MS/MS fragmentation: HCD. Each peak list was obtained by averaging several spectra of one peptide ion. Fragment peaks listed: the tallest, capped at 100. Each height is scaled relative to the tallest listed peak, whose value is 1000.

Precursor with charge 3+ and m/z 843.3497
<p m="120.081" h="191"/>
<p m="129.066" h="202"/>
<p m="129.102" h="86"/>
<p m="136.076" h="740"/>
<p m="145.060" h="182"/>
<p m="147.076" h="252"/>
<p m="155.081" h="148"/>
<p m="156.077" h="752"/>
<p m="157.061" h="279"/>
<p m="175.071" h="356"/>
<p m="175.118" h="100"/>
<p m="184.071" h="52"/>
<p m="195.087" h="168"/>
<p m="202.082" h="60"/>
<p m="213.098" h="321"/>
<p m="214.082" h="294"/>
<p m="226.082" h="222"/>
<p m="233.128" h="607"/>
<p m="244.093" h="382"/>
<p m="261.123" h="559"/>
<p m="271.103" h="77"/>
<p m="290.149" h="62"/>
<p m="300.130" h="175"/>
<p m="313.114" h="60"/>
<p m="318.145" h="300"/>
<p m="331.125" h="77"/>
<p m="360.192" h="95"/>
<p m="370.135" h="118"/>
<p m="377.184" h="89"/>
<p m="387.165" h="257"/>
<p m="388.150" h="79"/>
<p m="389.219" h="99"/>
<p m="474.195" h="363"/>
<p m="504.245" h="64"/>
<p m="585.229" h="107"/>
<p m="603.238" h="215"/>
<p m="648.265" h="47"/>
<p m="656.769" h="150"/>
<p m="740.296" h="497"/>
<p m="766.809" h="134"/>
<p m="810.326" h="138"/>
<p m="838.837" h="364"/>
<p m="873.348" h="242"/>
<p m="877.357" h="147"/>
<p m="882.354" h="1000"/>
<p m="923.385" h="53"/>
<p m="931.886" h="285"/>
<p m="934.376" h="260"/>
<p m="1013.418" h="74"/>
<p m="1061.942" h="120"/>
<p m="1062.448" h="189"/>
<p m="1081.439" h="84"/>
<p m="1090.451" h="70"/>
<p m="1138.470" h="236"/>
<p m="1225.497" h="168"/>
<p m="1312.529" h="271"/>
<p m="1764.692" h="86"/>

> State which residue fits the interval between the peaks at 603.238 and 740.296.
Subtraction gives 137.058, which matches the residue mass of histidine (H) (137.059).

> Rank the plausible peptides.
SSSSGPYVSGSGYSSGFGHHESSSGH (prob. 99%)

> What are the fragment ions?
120.081,F immonium
136.076,Y immonium
145.060,SG internal
147.076,a2+
155.081,GP internal
156.077,y1+
157.061,b2-H2O+
175.071,b2+
184.071,GSG-H2O internal
195.087,y2-H2O+
202.082,GSG internal
213.098,y2+
233.128,PY-CO internal
244.093,b3-H2O+
261.123,PY internal
300.130,y3+
318.145,GPY internal
331.125,b4-H2O+
360.192,PYV internal
387.165,y4+
388.150,b5-H2O+
474.195,y5+
504.245,PYVSG internal
585.229,y6-H2O+
603.238,y6+
648.265,b7-H2O+
656.769,y13++
740.296,y7+
766.809,y15++
810.326,y16++
838.837,y17++
873.348,y18-H2O++
877.357,y8+
882.354,y18++
931.886,y19++
934.376,y9+
1013.418,y20++
1061.942,y21++
1062.448,y21++ 13C
1081.439,y10+
1090.451,y22++
1138.470,y11+
1225.497,y12+
1312.529,y13+

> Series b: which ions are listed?
b2.

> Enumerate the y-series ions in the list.
y1, y2, y3, y4, y5, y6, y7, y8, y9, y10, y11, y12, y13, y15, y16, y17, y18, y19, y20, y21 and y22.

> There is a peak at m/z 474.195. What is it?
For m/z 474.195, the assignment is y5+: the last 5 residues (SSSGH), charge 1+.

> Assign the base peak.
m/z 882.354 is y18++: the last 18 residues (SGSGYSSGFGHHESSSGH), charge 2+.